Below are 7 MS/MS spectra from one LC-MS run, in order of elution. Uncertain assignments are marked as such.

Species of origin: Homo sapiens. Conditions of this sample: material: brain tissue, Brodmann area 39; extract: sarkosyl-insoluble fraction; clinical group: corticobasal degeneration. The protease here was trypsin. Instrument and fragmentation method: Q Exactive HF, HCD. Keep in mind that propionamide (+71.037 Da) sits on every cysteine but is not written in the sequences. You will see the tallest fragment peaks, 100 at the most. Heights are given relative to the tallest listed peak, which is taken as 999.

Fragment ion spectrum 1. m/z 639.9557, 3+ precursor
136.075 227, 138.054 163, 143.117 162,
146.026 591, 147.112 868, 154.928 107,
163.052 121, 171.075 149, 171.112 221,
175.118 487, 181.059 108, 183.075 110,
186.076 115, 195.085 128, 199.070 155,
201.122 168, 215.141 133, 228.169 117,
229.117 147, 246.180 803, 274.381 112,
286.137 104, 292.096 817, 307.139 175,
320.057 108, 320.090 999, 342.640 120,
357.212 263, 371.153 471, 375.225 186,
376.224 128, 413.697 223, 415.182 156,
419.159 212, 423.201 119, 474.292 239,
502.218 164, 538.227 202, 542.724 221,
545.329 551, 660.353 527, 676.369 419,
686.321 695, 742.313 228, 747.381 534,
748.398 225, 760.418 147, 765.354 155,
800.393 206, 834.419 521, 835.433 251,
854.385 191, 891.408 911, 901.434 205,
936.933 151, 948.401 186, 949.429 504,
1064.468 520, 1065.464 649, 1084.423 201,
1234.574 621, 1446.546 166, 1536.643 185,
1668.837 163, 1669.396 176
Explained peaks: no assignments
Likeliest peptide: unassigned

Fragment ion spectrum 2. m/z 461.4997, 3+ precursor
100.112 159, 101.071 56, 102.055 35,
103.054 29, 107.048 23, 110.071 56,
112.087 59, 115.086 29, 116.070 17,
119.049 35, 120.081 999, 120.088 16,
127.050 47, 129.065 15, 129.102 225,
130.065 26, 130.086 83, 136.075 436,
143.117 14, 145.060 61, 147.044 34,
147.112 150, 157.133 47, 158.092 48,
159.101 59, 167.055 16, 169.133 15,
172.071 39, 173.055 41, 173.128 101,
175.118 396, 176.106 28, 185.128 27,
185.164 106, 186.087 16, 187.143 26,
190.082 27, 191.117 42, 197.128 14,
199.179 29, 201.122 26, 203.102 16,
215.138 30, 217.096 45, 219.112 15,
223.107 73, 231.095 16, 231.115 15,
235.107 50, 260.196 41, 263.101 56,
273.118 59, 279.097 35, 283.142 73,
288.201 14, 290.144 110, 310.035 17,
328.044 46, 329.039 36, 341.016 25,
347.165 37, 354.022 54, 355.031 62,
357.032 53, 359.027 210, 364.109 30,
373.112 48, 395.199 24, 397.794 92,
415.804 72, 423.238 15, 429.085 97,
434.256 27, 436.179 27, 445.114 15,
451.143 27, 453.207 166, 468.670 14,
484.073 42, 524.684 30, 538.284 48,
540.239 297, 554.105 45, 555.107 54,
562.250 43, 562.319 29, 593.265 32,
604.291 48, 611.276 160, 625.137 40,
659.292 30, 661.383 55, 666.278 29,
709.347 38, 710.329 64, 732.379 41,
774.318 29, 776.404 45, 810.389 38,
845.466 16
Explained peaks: y1 +R at 175.12, y2 +D at 290.14, y3 +Y at 453.21, y4 +S at 540.24, y5 +A at 611.28, b3 +D[Cation:Fe]GQ at 354.02, b5 +EA at 554.11, b6 +A at 625.14, y1-NH3 at 158.09, y2-NH3 at 273.12, y3-NH3 at 436.18, y5-H2O at 593.27, internal-GQ at 186.09, internal-AF-CO at 191.12, internal-AF at 219.11, internal-YD at 279.10, Imm-Q at 101.07, Imm-E at 102.06, Imm-R-NH3 at 112.09, Imm-F at 120.08, Imm-Y at 136.08
Likeliest peptide: DGQEAAFASYDR with an iron(III) ion in place of three protons (+52.911 Da); the site is not settled
Probability correct: 90%
Protein match: Tenascin-R (TNR, Q92752) | Taxon: Homo sapiens

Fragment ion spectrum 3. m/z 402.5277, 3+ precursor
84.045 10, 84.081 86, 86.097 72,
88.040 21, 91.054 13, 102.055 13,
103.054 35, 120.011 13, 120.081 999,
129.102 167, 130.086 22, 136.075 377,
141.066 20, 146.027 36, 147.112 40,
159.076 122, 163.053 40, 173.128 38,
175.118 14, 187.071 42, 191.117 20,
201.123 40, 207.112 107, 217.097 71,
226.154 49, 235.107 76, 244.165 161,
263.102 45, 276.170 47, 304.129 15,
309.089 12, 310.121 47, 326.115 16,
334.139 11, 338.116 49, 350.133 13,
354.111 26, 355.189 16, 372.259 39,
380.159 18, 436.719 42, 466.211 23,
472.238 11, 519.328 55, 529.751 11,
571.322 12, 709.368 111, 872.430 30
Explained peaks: no assignments
Likeliest peptide: unassigned

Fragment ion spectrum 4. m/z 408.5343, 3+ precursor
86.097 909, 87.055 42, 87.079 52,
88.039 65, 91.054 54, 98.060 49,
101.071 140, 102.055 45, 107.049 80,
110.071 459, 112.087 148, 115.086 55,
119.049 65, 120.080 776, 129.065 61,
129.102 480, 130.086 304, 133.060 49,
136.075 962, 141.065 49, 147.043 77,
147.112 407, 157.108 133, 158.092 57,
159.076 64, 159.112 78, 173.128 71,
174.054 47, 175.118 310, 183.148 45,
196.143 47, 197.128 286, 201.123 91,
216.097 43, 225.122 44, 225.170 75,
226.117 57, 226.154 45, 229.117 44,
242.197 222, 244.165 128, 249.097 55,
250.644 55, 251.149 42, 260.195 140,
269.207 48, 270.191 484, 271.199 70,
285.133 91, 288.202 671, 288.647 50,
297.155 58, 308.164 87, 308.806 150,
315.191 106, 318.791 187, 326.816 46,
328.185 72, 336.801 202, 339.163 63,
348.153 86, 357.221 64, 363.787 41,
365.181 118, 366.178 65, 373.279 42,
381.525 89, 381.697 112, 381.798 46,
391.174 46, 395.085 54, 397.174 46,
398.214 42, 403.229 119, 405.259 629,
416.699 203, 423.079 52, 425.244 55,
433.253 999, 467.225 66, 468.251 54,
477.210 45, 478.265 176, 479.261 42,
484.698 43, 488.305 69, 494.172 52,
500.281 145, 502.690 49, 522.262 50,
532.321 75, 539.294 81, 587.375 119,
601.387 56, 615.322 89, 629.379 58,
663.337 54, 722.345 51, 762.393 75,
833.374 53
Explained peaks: y1 +K at 147.11, y2 +W[Dioxidation] at 365.18, y3 +I at 478.27, y4 +H at 615.32, y4++ at 308.16, y5 +F at 762.39, y5++ at 381.70, y1-H2O at 129.10, y1-NH3 at 130.09, y2-NH3 at 348.15, Imm-L/I at 86.10, Imm-N at 87.06, Imm-H at 110.07, Imm-F at 120.08
Likeliest peptide: M[Oxidation]NTVFHIW[Dioxidation]K
Probability correct: 60%

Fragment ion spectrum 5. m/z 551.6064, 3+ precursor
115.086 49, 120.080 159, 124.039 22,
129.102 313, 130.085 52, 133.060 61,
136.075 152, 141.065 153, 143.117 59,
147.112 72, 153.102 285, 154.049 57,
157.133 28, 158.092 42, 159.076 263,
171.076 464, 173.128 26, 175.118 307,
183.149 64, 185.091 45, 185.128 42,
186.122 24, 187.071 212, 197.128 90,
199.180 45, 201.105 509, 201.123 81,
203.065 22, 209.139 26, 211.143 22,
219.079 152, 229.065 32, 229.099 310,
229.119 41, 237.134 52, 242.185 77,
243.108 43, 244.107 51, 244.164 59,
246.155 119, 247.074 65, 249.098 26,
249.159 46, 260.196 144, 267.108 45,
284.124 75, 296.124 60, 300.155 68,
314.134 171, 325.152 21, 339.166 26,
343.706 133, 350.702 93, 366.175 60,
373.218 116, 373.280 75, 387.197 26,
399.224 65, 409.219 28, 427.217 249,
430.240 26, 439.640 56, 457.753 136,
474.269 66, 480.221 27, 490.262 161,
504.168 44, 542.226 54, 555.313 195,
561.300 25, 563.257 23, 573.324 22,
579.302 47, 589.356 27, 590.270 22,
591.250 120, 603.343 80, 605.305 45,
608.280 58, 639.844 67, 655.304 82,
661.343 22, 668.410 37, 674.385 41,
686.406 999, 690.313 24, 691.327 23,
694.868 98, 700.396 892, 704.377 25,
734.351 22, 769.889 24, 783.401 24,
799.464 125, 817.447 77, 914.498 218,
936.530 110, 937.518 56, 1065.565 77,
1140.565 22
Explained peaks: y1 +R at 175.12, y4 +SLD at 490.26, y5 +L at 603.34, y6 +P at 700.40, y6++ at 350.70, y7 +V at 799.46, y8 +H at 936.53, y9 +E at 1065.57, y11++ +NV at 639.84, b2 +N[Deamidated]M at 247.07, y1-NH3 at 158.09, y12-H2O++ at 694.87, b2-H2O at 229.07, a2 at 219.08, internal-VEH at 366.18, internal-NVEH at 480.22
Likeliest peptide: N[Deamidated]MQNVEHVPLSLDR
Probability correct: 90%
Bond coverage: 9 of 13 | Protein match: Proteasome subunit beta type-1 (PSMB1, P20618) | Taxon: Homo sapiens

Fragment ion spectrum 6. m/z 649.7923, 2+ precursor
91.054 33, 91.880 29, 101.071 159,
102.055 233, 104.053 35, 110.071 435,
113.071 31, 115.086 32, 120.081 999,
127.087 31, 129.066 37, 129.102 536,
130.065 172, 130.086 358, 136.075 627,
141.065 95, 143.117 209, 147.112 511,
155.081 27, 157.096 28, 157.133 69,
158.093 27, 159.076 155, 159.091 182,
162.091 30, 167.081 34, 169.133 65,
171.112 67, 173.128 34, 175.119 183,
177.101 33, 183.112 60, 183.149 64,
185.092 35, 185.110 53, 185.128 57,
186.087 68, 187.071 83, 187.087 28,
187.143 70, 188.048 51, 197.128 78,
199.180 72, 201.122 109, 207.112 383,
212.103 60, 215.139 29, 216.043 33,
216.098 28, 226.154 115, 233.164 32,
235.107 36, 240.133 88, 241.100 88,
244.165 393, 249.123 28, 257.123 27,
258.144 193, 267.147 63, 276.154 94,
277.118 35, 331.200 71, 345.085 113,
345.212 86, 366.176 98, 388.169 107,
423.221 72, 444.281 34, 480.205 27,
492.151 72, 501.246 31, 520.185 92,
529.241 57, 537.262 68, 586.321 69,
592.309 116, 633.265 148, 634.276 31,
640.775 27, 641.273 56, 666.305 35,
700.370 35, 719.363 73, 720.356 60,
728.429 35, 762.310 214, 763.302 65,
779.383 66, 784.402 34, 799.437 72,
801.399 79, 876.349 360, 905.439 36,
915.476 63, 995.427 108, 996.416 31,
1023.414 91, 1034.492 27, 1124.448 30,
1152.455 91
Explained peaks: y1 +K at 147.11, y2 +E at 276.15, y3 +F at 423.22, y4 +N at 537.26, y5 +E at 666.31, y6 +L at 779.38, b4 at 520.19, b5 +L at 633.27, b6 +E at 762.31, b7 +N at 876.35, b8 +F at 1023.41, b9 +E at 1152.46, y1-H2O at 129.10, y1-NH3 at 130.09, y2-H2O at 258.14, a8 at 995.43, p-H2O++ at 640.78, p-NH3++ at 641.27, Imm-E at 102.06, Imm-M at 104.05, Imm-F at 120.08
Likeliest peptide: M[Oxidation]NE[Dehydrated]FLENFEK
Probability correct: 85%
Bond coverage: 6 of 9 | Protein match: Protein NipSnap homolog 3A (NIPSNAP3A, Q9UFN0) | Taxon: Homo sapiens

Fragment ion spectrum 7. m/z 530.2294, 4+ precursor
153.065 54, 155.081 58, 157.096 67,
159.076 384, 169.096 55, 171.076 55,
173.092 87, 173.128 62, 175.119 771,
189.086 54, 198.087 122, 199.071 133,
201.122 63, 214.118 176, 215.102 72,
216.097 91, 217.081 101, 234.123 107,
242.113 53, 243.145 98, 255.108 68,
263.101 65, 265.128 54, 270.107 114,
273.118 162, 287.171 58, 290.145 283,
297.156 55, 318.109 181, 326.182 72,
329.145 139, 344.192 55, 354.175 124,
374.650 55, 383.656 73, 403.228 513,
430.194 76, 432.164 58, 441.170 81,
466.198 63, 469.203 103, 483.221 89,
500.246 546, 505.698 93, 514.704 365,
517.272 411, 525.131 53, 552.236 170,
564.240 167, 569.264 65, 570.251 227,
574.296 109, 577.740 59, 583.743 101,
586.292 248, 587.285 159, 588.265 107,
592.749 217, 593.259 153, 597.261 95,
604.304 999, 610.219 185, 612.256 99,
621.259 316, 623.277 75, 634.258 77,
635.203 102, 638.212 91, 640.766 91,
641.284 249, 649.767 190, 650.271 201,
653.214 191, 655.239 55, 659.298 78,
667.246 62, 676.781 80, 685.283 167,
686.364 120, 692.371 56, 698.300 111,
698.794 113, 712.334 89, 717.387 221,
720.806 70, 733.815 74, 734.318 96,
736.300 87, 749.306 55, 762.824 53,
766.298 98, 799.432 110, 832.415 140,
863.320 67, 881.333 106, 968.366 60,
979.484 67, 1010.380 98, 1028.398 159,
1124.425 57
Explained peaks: no assignments
Likeliest peptide: no reliable match